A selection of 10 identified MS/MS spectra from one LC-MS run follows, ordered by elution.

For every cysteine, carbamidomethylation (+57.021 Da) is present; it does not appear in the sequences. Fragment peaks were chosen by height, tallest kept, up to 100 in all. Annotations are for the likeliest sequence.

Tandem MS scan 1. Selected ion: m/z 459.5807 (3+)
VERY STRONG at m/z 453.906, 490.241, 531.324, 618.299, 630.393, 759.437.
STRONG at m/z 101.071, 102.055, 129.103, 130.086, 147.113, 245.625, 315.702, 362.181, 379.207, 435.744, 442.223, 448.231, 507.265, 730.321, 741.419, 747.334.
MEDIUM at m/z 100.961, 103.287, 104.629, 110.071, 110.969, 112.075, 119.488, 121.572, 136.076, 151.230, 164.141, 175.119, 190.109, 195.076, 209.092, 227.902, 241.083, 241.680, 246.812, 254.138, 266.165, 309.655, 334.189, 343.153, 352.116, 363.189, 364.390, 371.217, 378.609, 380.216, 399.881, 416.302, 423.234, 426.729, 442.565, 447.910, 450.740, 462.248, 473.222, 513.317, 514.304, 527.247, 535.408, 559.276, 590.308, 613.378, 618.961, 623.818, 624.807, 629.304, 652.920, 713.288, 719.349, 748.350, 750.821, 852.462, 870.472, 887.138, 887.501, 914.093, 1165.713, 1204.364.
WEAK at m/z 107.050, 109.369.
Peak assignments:
ion	m/z
immonium Q	101.071
immonium E	102.055
y1-H2O	129.103
y1-NH3	130.086
immonium Y	136.076
y1	147.113
b3^2	245.625
y4^2	266.165
b4^2	309.655
y5^2	315.702
a2	334.189
b2	362.181
y6-H2O^2	371.217
y6^2	380.216
y3	416.302
y7-NH3^2	435.744
precursor-NH3^3	453.906
a3	462.248
b3-NH3	473.222
b3	490.241
y4-H2O	513.317
y4-NH3	514.304
y4	531.324
b8^2	559.276
a4	590.308
y5-NH3	613.378
b4	618.299
y5	630.393
a5	719.349
b5-NH3	730.321
y6-H2O	741.419
b5	747.334
y6	759.437
y7-NH3	870.472
y7	887.501
Best hit: [Acetyl]-RYQQEVDRIK, probability 99%
Molecular formula: C59H97N19O19
Error: -0.4 ppm
Matched intensity: 69%
Cleavages seen: 8 of 9
Measured neutral mass: 1375.720 Da

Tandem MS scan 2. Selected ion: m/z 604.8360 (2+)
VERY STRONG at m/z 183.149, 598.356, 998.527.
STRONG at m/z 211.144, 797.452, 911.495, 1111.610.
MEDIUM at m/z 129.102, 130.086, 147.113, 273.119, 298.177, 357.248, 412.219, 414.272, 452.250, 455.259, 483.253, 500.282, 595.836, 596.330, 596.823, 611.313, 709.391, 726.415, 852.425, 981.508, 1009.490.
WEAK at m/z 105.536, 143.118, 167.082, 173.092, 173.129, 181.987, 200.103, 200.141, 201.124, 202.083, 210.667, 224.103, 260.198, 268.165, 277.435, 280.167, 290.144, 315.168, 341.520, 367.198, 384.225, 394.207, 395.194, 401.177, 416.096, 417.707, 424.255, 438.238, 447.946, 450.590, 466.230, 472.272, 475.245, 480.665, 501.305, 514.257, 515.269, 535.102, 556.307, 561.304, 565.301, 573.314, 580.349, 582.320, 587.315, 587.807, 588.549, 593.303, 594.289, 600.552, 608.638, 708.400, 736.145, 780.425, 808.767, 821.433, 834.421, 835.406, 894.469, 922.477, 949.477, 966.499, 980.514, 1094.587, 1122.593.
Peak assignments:
ion	m/z
y1-H2O	129.102
y1-NH3	130.086
y1	147.113
int LS-CO	173.129
a2	183.149
int AQ	200.103
int LS	201.124
int SN	202.083
b2	211.144
y2	260.198
int GPL	268.165
int SNA	273.119
b3-H2O	280.167
b3	298.177
int LSN	315.168
y3	357.248
a4	384.225
b4-H2O	394.207
b4-NH3	395.194
int SNAQ	401.177
b4	412.219
y4	414.272
int PSGPL	452.250
a5	455.259
b5-NH3	466.230
b5	483.253
y5	501.305
y11^2	556.307
y6-H2O	580.349
b6-H2O	593.303
b6-NH3	594.289
precursor-H2O^2	595.836
y6	598.356
b6	611.313
y7-H2O	708.400
y7-NH3	709.391
y7	726.415
y8-NH3	780.425
y8	797.452
b9	852.425
y9-NH3	894.469
y9	911.495
b10	949.477
y10-H2O	980.514
y10-NH3	981.508
y10	998.527
y11-NH3	1094.587
y11	1111.610
Best hit: PLSNAQPSGPLK, probability 99%
Molecular formula: C53H89N15O17
Error: +1.1 ppm
Matched intensity: 85%
Cleavages seen: 11 of 11
Protein match: Myosin light chain kinase, smooth muscle (MYLK, Q15746)
Protein's organism: Homo sapiens
Measured neutral mass: 1207.657 Da

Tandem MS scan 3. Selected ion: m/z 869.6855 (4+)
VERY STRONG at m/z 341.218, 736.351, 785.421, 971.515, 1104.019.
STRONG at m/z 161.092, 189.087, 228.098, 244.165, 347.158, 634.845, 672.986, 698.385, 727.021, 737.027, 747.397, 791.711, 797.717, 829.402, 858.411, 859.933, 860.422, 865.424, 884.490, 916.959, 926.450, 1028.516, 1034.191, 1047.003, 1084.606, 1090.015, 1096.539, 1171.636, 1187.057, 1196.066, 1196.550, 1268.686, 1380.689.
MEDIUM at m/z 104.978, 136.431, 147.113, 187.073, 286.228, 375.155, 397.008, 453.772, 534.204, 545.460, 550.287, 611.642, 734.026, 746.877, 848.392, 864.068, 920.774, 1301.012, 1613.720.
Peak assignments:
ion	m/z
y1	147.113
a2	161.092
int GE	187.073
b2	189.087
b3-H2O	228.098
y2	244.165
y3	341.218
a4	347.158
b4	375.155
y12^2	634.845
y6	698.385
b21^3	736.351
y7	785.421
b23^3	797.717
b9-H2O	860.422
y8	884.490
b27^3	926.450
y9	971.515
b11-H2O	1028.516
y29^3	1034.191
b20^2	1047.003
y10	1084.606
b21^2	1104.019
y11	1171.636
b23-H2O^2	1187.057
b23^2	1196.066
y12	1268.686
Best hit: STGEPLGHVPARMETTHSFGNPSISVSTQQPPK picked at isotope +1, probability 90%
Molecular formula: C149H236N44O50S
Matched intensity: 62%
Cleavages seen: 13 of 32
Protein match: Lipoma-preferred partner (LPP, Q93052)
Protein's organism: Homo sapiens
Measured neutral mass: 3474.713 Da (M+1 peak)

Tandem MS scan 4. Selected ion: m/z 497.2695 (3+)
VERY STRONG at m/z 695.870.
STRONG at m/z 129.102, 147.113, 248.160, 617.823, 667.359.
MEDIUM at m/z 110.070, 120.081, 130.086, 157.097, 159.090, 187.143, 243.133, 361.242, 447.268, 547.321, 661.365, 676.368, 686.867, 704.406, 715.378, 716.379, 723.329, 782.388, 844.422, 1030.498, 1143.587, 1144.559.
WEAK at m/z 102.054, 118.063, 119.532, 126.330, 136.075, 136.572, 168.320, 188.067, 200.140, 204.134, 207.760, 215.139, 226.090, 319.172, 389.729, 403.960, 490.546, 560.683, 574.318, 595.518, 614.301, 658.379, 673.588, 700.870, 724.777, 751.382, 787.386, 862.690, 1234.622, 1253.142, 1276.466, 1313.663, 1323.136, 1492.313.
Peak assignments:
ion	m/z
immonium E	102.054
a2	129.102
y1-NH3	130.086
y1	147.113
b2	157.097
immonium W	159.090
int LT-CO	187.143
int LT	215.139
y2	248.160
y3	361.242
y4	547.321
y9^2	574.318
y10^2	617.823
y11^2	667.359
y5	676.368
y12-H2O^2	686.867
y12^2	695.870
y10	1234.622
Best hit: VGVSSRIN[Deamidated]EWLTK, probability 99%
Molecular formula: C66H108N18O21
Error: -4.7 ppm
Matched intensity: 60%
Cleavages seen: 9 of 12
Protein match: Caldesmon (CALD1, Q05682)
Protein's organism: Homo sapiens
Measured neutral mass: 1488.787 Da

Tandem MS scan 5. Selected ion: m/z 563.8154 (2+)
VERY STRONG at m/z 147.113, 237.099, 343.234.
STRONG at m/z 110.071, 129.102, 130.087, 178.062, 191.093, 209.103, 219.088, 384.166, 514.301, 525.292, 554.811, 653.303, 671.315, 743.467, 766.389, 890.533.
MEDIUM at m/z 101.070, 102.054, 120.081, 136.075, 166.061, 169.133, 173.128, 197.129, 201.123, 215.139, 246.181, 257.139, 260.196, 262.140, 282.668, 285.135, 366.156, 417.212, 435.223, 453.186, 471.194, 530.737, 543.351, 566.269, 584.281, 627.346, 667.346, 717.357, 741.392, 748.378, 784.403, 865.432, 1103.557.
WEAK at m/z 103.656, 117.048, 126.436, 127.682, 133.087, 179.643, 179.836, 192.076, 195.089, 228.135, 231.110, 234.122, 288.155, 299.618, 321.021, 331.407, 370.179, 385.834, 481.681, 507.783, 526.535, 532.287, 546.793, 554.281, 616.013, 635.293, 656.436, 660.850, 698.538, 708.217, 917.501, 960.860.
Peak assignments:
ion	m/z
immonium H	110.071
immonium F	120.081
y1-H2O	129.102
y1-NH3	130.087
y1	147.113
int PV-CO	169.133
int SI-CO	173.128
int PV	197.129
int SI	201.123
a2	209.103
b2-H2O	219.088
b2	237.099
y2	246.181
int HF-CO	257.139
int HF	285.135
int SIS	288.155
y3	343.234
b3-H2O	366.156
b3	384.166
int FSIS	435.223
b4-H2O	453.186
b4	471.194
y9^2	514.301
y5	543.351
precursor-H2O^2	554.811
b5-H2O	566.269
b5	584.281
b6-H2O	653.303
y6	656.436
b6	671.315
y7	743.467
b7-H2O	766.389
b7	784.403
y8	890.533
Best hit: [Acetyl]-GHFSISIPVK, probability 99%
Molecular formula: C53H83N13O14
Error: -1.8 ppm
Matched intensity: 74%
Cleavages seen: 9 of 9
Protein match: Alpha-2-macroglobulin (A2M, P01023)
Protein's organism: Homo sapiens
Measured neutral mass: 1125.616 Da

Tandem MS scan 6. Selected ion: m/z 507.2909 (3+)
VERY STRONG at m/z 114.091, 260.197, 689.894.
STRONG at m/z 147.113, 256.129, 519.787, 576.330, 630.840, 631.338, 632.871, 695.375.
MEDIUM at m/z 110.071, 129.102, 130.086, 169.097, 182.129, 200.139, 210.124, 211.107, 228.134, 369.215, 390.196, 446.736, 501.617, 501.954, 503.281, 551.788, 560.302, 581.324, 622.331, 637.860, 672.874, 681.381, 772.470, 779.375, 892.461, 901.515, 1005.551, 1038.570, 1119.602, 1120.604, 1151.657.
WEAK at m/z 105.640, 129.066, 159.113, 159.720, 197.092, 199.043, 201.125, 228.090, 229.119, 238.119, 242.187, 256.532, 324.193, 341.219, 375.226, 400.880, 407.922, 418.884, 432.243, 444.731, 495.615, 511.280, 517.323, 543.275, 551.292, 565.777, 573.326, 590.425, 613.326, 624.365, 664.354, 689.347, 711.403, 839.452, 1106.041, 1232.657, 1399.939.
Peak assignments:
ion	m/z
immonium H	110.071
a1	114.091
y1-H2O	129.102
y1-NH3	130.086
y1	147.113
int DL-CO	201.125
a2	228.134
int DL	229.119
b2-H2O	238.119
y2-H2O	242.187
b2	256.129
y2	260.197
a3	341.219
b3	369.215
y3	375.226
precursor-NH3^3	501.617
precursor-NH3^3 13C	501.954
y4	503.281
y8-NH3^2	511.280
y8^2	519.787
b9^2	573.326
y9^2	576.330
b10-NH3^2	622.331
y10-NH3^2	624.365
b10^2	630.840
b10^2 13C	631.338
y10^2	632.871
y11-NH3^2	681.381
y11^2	689.894
y6	772.470
y7	901.515
y8	1038.570
y9	1151.657
Best hit: [Acetyl]-VNLLHERLQDLK, probability 99%
Molecular formula: C67H114N20O20
Error: -0.6 ppm
Matched intensity: 72%
Cleavages seen: 10 of 11
Protein match: Protein Niban 1 (NIBAN1, Q9BZQ8)
Protein's organism: Homo sapiens
Measured neutral mass: 1518.851 Da

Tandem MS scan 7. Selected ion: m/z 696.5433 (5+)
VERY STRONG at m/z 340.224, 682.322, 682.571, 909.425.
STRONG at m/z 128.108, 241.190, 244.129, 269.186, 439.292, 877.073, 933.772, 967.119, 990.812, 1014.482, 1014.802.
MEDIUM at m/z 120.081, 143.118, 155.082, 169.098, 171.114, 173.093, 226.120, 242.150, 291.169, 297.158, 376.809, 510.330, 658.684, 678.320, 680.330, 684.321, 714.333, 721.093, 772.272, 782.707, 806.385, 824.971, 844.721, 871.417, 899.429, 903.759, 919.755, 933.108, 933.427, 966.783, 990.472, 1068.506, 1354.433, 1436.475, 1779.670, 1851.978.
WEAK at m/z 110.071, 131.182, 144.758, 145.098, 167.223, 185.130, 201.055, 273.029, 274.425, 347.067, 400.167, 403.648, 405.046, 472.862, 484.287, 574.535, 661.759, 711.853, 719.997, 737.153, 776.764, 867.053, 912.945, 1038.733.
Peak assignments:
ion	m/z
immonium H	110.071
immonium F	120.081
a1	128.108
int AAT-H2O	226.120
a2	241.190
int AVA	242.150
int AAT	244.129
b2	269.186
y3	291.169
b3	340.224
b4	439.292
b5	510.330
y12^2	680.330
y20^3	782.707
y21^3	806.385
y22^3	844.721
y23^3	877.073
y24^3	909.425
y25^3	933.108
y26^3	966.783
y26^3 13C	967.119
y27^3	990.472
y27^3 13C	990.812
Best hit: [Acetyl]-LLAVAATAPPDAPNREEVFDERAANFENHSGK, probability 90%
Molecular formula: C151H232N44O51
Error: -3.2 ppm
Matched intensity: 48%
Cleavages seen: 13 of 31
Protein match: Vinculin (VCL, P18206)
Protein's organism: Homo sapiens
Measured neutral mass: 3477.680 Da

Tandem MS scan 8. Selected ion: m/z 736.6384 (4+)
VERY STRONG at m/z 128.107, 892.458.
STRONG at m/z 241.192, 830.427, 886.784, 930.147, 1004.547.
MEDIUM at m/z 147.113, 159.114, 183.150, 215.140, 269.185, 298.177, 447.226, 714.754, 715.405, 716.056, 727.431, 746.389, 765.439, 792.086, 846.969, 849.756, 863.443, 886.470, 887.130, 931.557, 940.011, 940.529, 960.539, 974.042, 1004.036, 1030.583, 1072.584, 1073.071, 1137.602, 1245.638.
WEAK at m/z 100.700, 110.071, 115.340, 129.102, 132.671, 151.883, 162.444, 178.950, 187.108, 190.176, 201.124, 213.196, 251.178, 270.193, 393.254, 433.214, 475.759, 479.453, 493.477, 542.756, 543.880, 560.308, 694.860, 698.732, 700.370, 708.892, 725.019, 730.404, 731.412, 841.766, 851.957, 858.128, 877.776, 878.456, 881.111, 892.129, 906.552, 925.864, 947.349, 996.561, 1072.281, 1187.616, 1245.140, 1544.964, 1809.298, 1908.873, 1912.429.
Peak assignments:
ion	m/z
immonium H	110.071
a1	128.107
y1-H2O	129.102
y1	147.113
int SV-CO	159.114
int SV	187.108
int IS	201.124
a2	241.192
b2-H2O	251.178
b2	269.185
int RI	270.193
y12-NH3^2	700.370
y12^2	708.892
y13^2	765.439
y20^3	792.086
y21^3	830.427
y14^2	846.969
y22^3	863.443
y23^3	892.458
y24^3	930.147
y16^2	960.539
y17^2	1004.036
y17^2 13C	1004.547
y18^2	1072.584
y20^2	1187.616
y21^2	1245.140
y21^2 13C	1245.638
Best hit: [Acetyl]-LISVDTEHSNIYLQNGPDRIGRLYK, probability 99%
Molecular formula: C130H207N37O41
Error: -0.2 ppm
Matched intensity: 60%
Cleavages seen: 12 of 24
Protein match: Ceruloplasmin (CP, P00450)
Protein's organism: Homo sapiens
Measured neutral mass: 2942.524 Da

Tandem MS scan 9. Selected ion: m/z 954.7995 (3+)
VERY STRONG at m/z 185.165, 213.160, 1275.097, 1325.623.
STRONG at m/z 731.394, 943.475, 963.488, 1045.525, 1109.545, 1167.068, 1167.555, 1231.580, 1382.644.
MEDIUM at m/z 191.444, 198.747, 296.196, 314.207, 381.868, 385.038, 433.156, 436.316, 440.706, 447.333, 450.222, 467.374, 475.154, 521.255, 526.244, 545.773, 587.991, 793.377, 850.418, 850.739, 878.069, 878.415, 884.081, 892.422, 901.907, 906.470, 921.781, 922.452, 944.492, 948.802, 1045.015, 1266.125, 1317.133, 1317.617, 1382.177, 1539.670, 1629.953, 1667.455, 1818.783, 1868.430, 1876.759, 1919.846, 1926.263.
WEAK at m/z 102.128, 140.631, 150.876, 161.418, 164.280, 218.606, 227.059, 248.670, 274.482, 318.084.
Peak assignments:
ion	m/z
a2	185.165
b2	213.160
b3-H2O	296.196
b3	314.207
int TSED	433.156
y4	450.222
y5	521.255
y10^2	545.773
y7	731.394
y14^2	793.377
b15-NH3^2	878.415
y23^3	884.081
y16^2	906.470
y24^3	921.781
y9	943.475
precursor-H2O^3	948.802
y17^2	963.488
y18^2	1045.015
y18^2 13C	1045.525
y19^2	1109.545
y20^2	1167.068
y21^2	1231.580
y22^2	1275.097
y23^2	1325.623
y24^2	1382.177
Best hit: VLTSEDEYNLLSDRHFPDPLASSEK, probability 99%
Molecular formula: C125H192N32O45
Error: +1.7 ppm
Matched intensity: 68%
Cleavages seen: 15 of 24
Protein match: Protein Niban 1 (NIBAN1, Q9BZQ8)
Protein's organism: Homo sapiens
Measured neutral mass: 2861.377 Da

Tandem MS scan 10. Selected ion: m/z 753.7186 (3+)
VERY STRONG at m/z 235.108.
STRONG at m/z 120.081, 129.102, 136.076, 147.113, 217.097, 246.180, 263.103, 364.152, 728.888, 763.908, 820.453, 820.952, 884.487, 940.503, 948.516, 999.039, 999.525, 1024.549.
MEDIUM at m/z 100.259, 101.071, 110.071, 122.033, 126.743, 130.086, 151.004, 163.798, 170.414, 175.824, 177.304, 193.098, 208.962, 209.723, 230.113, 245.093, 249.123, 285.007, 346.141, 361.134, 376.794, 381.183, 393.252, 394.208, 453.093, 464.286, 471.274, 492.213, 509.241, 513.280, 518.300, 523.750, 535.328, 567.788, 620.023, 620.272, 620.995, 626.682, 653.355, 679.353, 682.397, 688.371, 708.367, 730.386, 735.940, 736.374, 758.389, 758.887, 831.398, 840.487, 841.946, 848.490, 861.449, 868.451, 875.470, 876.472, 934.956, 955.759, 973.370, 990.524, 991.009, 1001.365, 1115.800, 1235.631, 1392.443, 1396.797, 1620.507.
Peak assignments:
ion	m/z
immonium Q	101.071
immonium F	120.081
y1-H2O	129.102
y1-NH3	130.086
immonium Y	136.076
y1	147.113
int TQ	230.113
a2	235.108
b2-H2O	245.093
y2	246.180
b2	263.103
b3-H2O	346.141
b3	364.152
y3	393.252
y4	464.286
b4	492.213
y5-NH3	518.300
y5	535.328
b5	620.272
y6	682.397
y14^2	763.908
y15^2	820.453
y15^2 13C	820.952
y16-H2O^2	875.470
y16^2	884.487
y17^2	948.516
y18-NH3^2	990.524
y18^2	999.039
y10	1024.549
b10	1235.631
Best hit: [Acetyl]-GYTQQLAFRQPSSAFAAFVK, probability 99%
Molecular formula: C105H155N27O29
Error: -6.4 ppm
Matched intensity: 61%
Cleavages seen: 12 of 19
Protein match: Complement C3 (C3, P01024)
Protein's organism: Homo sapiens
Measured neutral mass: 2258.134 Da

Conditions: Sample organism: Homo sapiens. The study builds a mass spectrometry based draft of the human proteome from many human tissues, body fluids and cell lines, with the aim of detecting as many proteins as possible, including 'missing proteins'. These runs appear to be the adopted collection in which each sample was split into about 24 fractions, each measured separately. Cleaved with trypsin. The technique used to fragment the peptides was HCD.